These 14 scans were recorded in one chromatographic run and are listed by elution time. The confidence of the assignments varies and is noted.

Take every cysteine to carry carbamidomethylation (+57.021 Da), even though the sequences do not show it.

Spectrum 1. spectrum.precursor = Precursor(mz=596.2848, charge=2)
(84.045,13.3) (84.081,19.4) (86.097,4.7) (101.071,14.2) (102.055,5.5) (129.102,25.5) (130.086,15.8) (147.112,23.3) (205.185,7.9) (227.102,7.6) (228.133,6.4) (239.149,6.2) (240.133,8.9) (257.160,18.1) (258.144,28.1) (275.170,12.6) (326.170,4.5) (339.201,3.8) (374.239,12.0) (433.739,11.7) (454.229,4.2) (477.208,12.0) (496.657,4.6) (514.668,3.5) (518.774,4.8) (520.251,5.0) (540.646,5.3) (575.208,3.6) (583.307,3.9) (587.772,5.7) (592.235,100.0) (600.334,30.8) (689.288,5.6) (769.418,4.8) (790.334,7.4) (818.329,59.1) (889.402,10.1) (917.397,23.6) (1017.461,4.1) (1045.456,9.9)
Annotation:
* 147.11 = y1
* 275.17 = y2
* 374.24 = y3
* 600.33 = y5
* 477.21 = b3
* 592.24 = b4
* 689.29 = b5
* 818.33 = b6
* 917.40 = b7
* 1045.46 = b8
* 129.10 = y1-H2O
* 130.09 = y1-NH3
* 257.16 = y2-H2O
* 258.14 = y2-NH3
* 583.31 = y5-NH3
* 575.21 = b4-NH3
* 790.33 = a6
* 889.40 = a7
* 1017.46 = a8
* 587.77 = p-NH3++
* 227.10 = PE internal
* 228.13 = VQ internal
* 326.17 = PEV internal
* 454.23 = PEVQ internal
* 84.05 = immonium E-H2O
* 84.08 = immonium K-NH3
* 101.07 = immonium Q
* 102.06 = immonium E
Peptide call: [+42.0106]-RYDDPEVQK [likely]
Neutral mass: 1190.555 Da

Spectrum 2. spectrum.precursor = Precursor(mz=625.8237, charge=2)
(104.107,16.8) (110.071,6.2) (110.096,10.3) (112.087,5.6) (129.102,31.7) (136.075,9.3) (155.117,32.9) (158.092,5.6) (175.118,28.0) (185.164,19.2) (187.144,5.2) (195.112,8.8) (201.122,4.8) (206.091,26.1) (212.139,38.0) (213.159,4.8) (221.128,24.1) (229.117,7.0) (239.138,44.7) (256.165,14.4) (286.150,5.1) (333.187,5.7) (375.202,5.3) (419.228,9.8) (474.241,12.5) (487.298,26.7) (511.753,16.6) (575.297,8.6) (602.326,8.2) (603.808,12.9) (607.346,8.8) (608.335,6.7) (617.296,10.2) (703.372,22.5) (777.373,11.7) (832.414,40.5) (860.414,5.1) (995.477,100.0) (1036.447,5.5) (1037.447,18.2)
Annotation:
* 175.12 = y1
* 487.30 = y4
* 602.33 = y5
* 703.37 = y6
* 832.41 = y7
* 995.48 = y8
* 256.17 = b2
* 419.23 = b3
* 158.09 = y1-NH3
* 286.15 = y2-NH3
* 239.14 = b2-NH3
* 112.09 = immonium R-NH3
* 136.08 = immonium Y
Peptide call: [+26.0157]-TKYETDAIQR [possible]
Neutral mass: 1249.633 Da

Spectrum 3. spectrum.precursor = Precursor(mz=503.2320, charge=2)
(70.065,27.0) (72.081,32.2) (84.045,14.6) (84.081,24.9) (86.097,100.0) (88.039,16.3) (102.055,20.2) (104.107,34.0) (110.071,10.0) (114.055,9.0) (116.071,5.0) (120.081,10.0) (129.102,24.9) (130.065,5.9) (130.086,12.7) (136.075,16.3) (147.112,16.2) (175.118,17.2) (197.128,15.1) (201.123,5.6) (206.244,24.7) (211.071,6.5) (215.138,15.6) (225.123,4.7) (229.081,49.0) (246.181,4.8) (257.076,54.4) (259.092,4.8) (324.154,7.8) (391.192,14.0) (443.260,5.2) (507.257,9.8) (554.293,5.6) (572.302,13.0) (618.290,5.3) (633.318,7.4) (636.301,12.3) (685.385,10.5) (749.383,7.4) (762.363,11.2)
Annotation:
* 147.11 = y1
* 246.18 = y2
* 507.26 = y4
* 636.30 = y5
* 749.38 = y6
* 257.08 = b2
* 129.10 = y1-H2O
* 130.09 = y1-NH3
* 443.26 = y4-CH4SO
* 572.30 = y5-CH4SO
* 618.29 = y5-H2O
* 685.39 = y6-CH4SO
* 114.06 = a1
* 229.08 = a2
* 72.08 = immonium V
* 84.05 = immonium E-H2O
* 84.08 = immonium K-NH3
* 86.10 = immonium L/I
* 88.04 = immonium D
* 102.06 = immonium E
Peptide call: [+26.0157]-DDIENM[+15.9949]VK [probable]
Backbone bonds with an ion: 5 of 7
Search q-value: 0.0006
Source protein: Stress-70 protein, mitochondrial (Hspa9, P38647)
Species: Mus musculus
Neutral mass: 1004.449 Da

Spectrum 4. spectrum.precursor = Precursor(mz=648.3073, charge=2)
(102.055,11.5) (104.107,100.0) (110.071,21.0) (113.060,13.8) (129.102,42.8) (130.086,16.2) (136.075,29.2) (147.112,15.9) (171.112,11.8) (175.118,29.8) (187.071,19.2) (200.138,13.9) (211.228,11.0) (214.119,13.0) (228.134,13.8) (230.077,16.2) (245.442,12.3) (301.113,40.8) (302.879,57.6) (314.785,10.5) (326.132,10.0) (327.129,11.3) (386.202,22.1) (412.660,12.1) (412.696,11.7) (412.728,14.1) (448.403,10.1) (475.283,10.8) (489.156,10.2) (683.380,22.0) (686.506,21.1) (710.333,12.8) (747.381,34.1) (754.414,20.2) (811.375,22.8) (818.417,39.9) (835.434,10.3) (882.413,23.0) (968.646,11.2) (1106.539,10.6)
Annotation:
* 175.12 = y1
* 710.33 = y5
* 811.38 = y6
* 882.41 = y7
* 187.07 = b2
* 301.11 = b3
Peptide call: ADNLATQM[+31.9898]LMR [possible] or ADNLATQMLM[+31.9898]R [unlikely]
Source protein: Sarcalumenin (Srl, Q7TQ48)
Species: Mus musculus
Neutral mass: 1294.600 Da

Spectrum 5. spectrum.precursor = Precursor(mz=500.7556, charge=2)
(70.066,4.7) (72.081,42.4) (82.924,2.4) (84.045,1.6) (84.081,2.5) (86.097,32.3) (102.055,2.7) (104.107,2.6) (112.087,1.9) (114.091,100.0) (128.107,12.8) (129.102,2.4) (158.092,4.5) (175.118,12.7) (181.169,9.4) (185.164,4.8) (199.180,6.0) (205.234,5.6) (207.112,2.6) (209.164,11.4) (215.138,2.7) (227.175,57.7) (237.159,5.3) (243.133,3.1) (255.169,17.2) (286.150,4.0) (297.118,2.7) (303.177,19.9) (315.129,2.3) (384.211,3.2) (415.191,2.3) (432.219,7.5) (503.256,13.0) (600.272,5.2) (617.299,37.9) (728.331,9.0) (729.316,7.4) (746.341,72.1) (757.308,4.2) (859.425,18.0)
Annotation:
* 175.12 = y1
* 303.18 = y3
* 432.22 = y4
* 503.26 = y5
* 617.30 = y6
* 746.34 = y7
* 859.43 = y8
* 255.17 = b2
* 384.21 = b3
* 158.09 = y1-NH3
* 286.15 = y3-NH3
* 415.19 = y4-NH3
* 600.27 = y6-NH3
* 728.33 = y7-H2O
* 729.32 = y7-NH3
* 237.16 = b2-H2O
* 114.09 = a1
* 227.18 = a2
* 215.14 = LE-CO internal
* 243.13 = LE internal
* 297.12 = ENA-H2O internal
* 315.13 = ENA internal
* 72.08 = immonium V
* 84.05 = immonium E-H2O
* 86.10 = immonium L/I
* 102.06 = immonium E
* 112.09 = immonium R-NH3
Peptide call: [+42.0106]-VLENAEGAR [probable]
Molecular formula: C41H69N13O16
Backbone bonds with an ion: 7 of 8
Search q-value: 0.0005
Source protein: Stress-70 protein, mitochondrial (Hspa9, P38647)
Species: Mus musculus
Neutral mass: 999.497 Da

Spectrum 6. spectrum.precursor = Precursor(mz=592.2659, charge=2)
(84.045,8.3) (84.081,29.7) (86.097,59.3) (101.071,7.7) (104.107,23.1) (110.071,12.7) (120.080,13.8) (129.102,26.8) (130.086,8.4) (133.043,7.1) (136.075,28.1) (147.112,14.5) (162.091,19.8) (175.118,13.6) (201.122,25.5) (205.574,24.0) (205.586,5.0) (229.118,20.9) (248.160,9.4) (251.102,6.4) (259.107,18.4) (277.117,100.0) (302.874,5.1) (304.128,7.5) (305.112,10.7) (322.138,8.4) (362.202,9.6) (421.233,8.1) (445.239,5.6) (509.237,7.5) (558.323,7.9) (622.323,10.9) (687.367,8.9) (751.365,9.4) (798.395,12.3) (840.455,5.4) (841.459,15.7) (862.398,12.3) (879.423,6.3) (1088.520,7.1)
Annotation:
* 147.11 = y1
* 248.16 = y2
* 362.20 = y3
* 509.24 = y4
* 622.32 = y5
* 751.37 = y6
* 879.42 = y7
* 305.11 = b2
* 129.10 = y1-H2O
* 130.09 = y1-NH3
* 445.24 = y4-CH4SO
* 558.32 = y5-CH4SO
* 687.37 = y6-CH4SO
* 862.40 = y7-NH3
* 277.12 = a2
* 84.05 = immonium E-H2O
* 84.08 = immonium K-NH3
* 86.10 = immonium L/I
* 101.07 = immonium Q
* 120.08 = immonium F
Peptide call: [+42.0106]-DFQELM[+15.9949]NTK [likely]
Neutral mass: 1182.517 Da

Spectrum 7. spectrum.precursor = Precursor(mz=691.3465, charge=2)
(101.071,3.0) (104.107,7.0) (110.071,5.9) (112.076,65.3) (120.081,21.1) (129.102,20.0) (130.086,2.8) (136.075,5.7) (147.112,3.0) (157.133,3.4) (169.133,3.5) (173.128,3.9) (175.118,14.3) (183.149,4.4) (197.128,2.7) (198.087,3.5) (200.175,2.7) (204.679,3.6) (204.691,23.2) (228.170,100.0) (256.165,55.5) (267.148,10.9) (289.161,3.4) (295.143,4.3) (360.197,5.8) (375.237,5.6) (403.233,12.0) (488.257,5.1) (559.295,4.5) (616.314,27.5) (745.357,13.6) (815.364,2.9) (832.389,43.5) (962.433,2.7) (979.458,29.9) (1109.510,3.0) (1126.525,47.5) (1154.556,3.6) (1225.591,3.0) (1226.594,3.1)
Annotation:
* 175.12 = y1
* 289.16 = y2
* 360.20 = y3
* 488.26 = y4
* 559.30 = y5
* 616.31 = y6
* 745.36 = y7
* 832.39 = y8
* 979.46 = y9
* 1126.53 = y10
* 1225.59 = y11
* 256.17 = b2
* 403.23 = b3
* 815.36 = y8-NH3
* 962.43 = y9-NH3
* 129.10 = a1
* 228.17 = a2
* 375.24 = a3
* 267.15 = FF-CO internal
* 295.14 = FF internal
* 101.07 = immonium Q
* 120.08 = immonium F
* 1226.59 = y11 M+1
Peptide call: K[+27.9949]VFFSEGAQANR [probable]
Molecular formula: C61H92N18O19
Backbone bonds with an ion: 11 of 11
Source protein: Methylcrotonoyl-CoA carboxylase subunit alpha, mitochondrial (Mccc1, Q99MR8)
Species: Mus musculus
Neutral mass: 1380.678 Da

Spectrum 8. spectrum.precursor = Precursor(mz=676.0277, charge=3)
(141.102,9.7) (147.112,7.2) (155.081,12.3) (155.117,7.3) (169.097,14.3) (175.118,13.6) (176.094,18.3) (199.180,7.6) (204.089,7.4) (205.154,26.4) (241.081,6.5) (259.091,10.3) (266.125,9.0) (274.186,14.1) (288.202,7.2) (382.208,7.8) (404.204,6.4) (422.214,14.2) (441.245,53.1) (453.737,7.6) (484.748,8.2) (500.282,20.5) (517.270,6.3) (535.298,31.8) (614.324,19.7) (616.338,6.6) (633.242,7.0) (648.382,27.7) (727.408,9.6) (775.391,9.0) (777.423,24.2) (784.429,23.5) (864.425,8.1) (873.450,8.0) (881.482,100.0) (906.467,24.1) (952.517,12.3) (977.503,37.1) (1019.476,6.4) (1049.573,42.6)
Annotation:
* 175.12 = y1
* 274.19 = y2
* 500.28 = y4
* 614.32 = y5
* 727.41 = y6
* 784.43 = y7
* 881.48 = y8
* 441.25 = y8++
* 952.52 = y9
* 1049.57 = y10
* 266.13 = b2
* 422.21 = b3
* 535.30 = b4
* 648.38 = b5
* 777.42 = b6
* 906.47 = b7
* 453.74 = b7++
* 977.50 = b8
* 404.20 = b3-H2O
* 141.10 = AP-CO internal
* 155.08 = PG internal
* 169.10 = AP internal
* 241.08 = EE-H2O internal
* 259.09 = EE internal
* 382.21 = PGIN internal
Peptide call: HQK[+27.9949]IIEEAPAPGINPEVR [probable]
Molecular formula: C89H144N26O28
Backbone bonds with an ion: 15 of 17
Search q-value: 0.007
Source protein: Methylcrotonoyl-CoA carboxylase subunit alpha, mitochondrial (Mccc1, Q99MR8)
Species: Mus musculus
Neutral mass: 2025.061 Da

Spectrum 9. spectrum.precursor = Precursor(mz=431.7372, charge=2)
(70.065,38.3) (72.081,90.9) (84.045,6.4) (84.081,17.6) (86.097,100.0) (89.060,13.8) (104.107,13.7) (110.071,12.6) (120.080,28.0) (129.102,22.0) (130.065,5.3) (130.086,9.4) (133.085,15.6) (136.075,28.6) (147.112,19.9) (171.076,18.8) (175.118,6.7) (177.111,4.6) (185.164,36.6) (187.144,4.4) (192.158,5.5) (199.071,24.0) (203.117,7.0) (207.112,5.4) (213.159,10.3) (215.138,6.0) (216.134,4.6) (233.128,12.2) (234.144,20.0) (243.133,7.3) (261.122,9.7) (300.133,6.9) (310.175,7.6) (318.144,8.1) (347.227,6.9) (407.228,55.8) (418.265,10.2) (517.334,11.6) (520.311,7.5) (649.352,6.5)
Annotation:
* 147.11 = y1
* 234.14 = y2
* 347.23 = y3
* 418.27 = y4
* 517.33 = y5
* 199.07 = b2
* 129.10 = y1-H2O
* 130.09 = y1-NH3
* 216.13 = y2-H2O
* 171.08 = a2
* 318.14 = a3
* 72.08 = immonium V
* 84.08 = immonium K-NH3
* 86.10 = immonium L/I
* 120.08 = immonium F
Peptide call: [+26.0157]-DGFVALSK [likely]
Neutral mass: 861.460 Da

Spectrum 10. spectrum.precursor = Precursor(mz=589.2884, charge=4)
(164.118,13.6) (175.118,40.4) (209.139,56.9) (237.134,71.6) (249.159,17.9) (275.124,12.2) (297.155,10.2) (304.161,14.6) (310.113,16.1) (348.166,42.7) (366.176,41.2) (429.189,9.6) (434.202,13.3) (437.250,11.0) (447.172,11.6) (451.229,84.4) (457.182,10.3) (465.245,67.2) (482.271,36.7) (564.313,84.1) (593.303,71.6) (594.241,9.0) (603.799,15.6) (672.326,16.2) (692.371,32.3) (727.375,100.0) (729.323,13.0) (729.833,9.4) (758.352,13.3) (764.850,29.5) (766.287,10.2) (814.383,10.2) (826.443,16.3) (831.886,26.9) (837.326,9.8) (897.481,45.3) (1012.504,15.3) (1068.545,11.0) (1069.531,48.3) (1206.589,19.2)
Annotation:
* 175.12 = y1
* 304.16 = y2
* 451.23 = y3
* 564.31 = y4
* 727.38 = y5
* 826.44 = y6
* 897.48 = y7
* 1012.50 = y8
* 1069.53 = y9
* 1206.59 = y10
* 603.80 = y10++
* 672.33 = y11++
* 729.83 = y12++
* 758.35 = y13++
* 831.89 = y14++
* 237.13 = b2
* 366.18 = b3
* 465.25 = b4
* 593.30 = b5
* 297.16 = b5++
* 692.37 = b6
* 729.32 = b13++
* 764.85 = b14++
* 814.38 = b15++
* 434.20 = y3-NH3
* 348.17 = b3-H2O
* 209.14 = a2
* 437.25 = a4
* 275.12 = HH internal
* 310.11 = GDH internal
* 447.17 = GDHH internal
* 457.18 = FGDH internal
Peptide call: HVEVQVFGDHHGN[+0.9840]AVYLFER [confident]
Molecular formula: C107H152N30O31
Backbone bonds with an ion: 18 of 19
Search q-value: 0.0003
Source protein: Methylcrotonoyl-CoA carboxylase subunit alpha, mitochondrial (Mccc1, Q99MR8)
Species: Mus musculus
Neutral mass: 2353.124 Da

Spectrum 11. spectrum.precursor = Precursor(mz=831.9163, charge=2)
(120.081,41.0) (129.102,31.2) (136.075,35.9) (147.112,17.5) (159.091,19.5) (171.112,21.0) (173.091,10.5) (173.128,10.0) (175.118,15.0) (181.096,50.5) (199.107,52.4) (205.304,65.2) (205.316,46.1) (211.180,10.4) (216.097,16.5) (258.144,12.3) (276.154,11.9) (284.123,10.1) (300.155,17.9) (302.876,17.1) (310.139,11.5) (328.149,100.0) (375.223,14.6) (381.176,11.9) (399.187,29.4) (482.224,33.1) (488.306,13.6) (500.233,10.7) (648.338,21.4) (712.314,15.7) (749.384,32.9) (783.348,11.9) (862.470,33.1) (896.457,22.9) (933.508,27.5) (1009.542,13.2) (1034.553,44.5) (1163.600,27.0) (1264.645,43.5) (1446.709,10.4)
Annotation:
* 147.11 = y1
* 276.15 = y2
* 375.22 = y3
* 488.31 = y4
* 648.34 = y5
* 749.38 = y6
* 862.47 = y7
* 933.51 = y8
* 1034.55 = y9
* 1163.60 = y10
* 1264.65 = y11
* 199.11 = b2
* 328.15 = b3
* 399.19 = b4
* 500.23 = b5
* 129.10 = y1-H2O
* 258.14 = y2-H2O
* 1446.71 = y13-H2O
* 181.10 = b2-H2O
* 310.14 = b3-H2O
* 381.18 = b4-H2O
* 482.22 = b5-H2O
* 712.31 = b7-H2O
* 783.35 = b8-H2O
* 171.11 = a2
* 300.16 = a3
* 173.09 = AT internal
Peptide call: [+42.0106]-VGEATETALTCLVEK [likely]
Neutral mass: 1661.818 Da

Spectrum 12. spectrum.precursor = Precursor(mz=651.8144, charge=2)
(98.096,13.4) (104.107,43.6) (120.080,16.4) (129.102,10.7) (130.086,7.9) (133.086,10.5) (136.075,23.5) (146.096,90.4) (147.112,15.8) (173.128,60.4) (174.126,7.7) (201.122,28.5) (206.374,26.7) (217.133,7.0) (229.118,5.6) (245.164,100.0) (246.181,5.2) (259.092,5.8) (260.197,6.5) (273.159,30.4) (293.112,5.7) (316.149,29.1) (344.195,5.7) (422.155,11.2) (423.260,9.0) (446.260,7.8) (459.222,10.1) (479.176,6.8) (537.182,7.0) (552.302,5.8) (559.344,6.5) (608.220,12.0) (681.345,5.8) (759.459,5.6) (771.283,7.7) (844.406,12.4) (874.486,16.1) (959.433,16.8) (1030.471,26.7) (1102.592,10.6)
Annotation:
* 147.11 = y1
* 260.20 = y2
* 423.26 = y3
* 552.30 = y4
* 681.35 = y5
* 844.41 = y6
* 959.43 = y7
* 1030.47 = y8
* 273.16 = b2
* 344.20 = b3
* 459.22 = b4
* 129.10 = y1-H2O
* 130.09 = y1-NH3
* 98.10 = a1
* 245.16 = a2
* 259.09 = EE internal
* 293.11 = YE internal
* 422.16 = YEE internal
* 479.18 = ADYE internal
* 537.18 = DYEE internal
* 120.08 = immonium F
* 136.08 = immonium Y
Peptide call: [+26.0157]-VFADYEEYIK [probable]
Backbone bonds with an ion: 8 of 9
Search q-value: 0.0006
Source protein: Glycogen phosphorylase, muscle form (Pygm, Q9WUB3)
Species: Mus musculus
Neutral mass: 1301.614 Da

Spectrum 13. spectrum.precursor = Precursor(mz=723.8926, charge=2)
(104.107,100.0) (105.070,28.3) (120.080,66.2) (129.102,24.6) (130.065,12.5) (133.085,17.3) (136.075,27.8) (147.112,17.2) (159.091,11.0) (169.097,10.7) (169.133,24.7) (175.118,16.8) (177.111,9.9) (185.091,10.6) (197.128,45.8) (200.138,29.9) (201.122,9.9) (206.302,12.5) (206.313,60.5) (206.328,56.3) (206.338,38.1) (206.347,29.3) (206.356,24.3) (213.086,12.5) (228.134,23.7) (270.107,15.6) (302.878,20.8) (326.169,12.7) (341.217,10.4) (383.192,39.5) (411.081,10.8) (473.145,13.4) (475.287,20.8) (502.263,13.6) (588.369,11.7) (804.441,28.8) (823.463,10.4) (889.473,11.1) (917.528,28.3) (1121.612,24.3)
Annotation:
* 147.11 = y1
* 475.29 = y4
* 588.37 = y5
* 804.44 = y7
* 917.53 = y8
* 1121.61 = y10
* 197.13 = b2
* 326.17 = b3
* 383.19 = b4
* 129.10 = y1-H2O
* 169.13 = a2
* 120.08 = immonium F
Peptide call: [+26.0157]-IGEGFLTDLSQLK [probable]
Backbone bonds with an ion: 8 of 12
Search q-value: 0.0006
Source protein: Glycogen phosphorylase, brain form (Pygb, Q8CI94)
Species: Mus musculus
Neutral mass: 1445.771 Da

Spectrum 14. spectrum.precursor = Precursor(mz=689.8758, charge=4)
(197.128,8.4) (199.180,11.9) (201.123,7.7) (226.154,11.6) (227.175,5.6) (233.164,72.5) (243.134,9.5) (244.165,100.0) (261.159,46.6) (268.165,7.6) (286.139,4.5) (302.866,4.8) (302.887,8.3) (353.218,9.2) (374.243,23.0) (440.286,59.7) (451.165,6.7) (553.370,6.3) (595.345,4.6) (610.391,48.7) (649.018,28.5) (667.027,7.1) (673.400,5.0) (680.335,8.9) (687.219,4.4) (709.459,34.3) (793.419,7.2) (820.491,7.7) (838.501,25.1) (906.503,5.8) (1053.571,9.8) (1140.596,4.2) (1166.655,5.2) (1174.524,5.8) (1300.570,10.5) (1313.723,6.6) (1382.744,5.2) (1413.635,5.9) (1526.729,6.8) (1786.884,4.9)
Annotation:
* 244.17 = y2
* 440.29 = y4
* 553.37 = y5
* 610.39 = y6
* 709.46 = y7
* 838.50 = y8
* 261.16 = b2
* 374.24 = b3
* 1053.57 = b9
* 1166.66 = b10
* 1313.72 = b11
* 226.15 = y2-H2O
* 820.49 = y8-H2O
* 1382.74 = b12-H2O
* 1786.88 = b16-H2O
* 233.16 = a2
* 197.13 = PV internal
* 199.18 = IL-CO internal
* 201.12 = TV internal
* 227.18 = IL internal
* 243.13 = IE internal
* 268.17 = GIP internal
* 286.14 = EVG internal
Peptide call: FILLDNTVHLFSMEGSIEVGIPVPK picked at isotope +1 [probable]
Molecular formula: C128H203N29O36S
Backbone bonds with an ion: 11 of 24
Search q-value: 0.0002
Source protein: Methylcrotonoyl-CoA carboxylase subunit alpha, mitochondrial (Mccc1, Q99MR8)
Species: Mus musculus
Neutral mass: 2755.474 Da (M+1 peak)

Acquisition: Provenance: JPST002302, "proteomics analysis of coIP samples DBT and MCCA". Sampled organism(s): Mus musculus. Protein digestion was performed with trypsin. The measurements used Q Exactive as the mass spectrometer and HCD for fragmentation.